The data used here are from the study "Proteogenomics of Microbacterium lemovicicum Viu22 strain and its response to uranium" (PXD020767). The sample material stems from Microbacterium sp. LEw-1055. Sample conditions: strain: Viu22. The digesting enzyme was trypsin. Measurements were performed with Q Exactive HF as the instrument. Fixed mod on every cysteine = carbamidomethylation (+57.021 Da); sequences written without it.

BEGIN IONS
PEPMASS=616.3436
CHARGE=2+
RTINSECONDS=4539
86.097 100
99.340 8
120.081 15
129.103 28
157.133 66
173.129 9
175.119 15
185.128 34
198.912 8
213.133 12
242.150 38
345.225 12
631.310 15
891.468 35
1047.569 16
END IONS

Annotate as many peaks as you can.
* 86.097 = imm. L/I
* 120.081 = imm. F
* 157.133 = a2
* 175.119 = y1
* 185.128 = b2
* 242.150 = b3
* 345.225 = y3
* 631.310 = y6
* 891.468 = y8
* 1047.569 = y10

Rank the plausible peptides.
AIGVFLNGDGIR (99%)

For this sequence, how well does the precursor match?
Theoretical m/z = 616.3433, thus error = +0.5 ppm.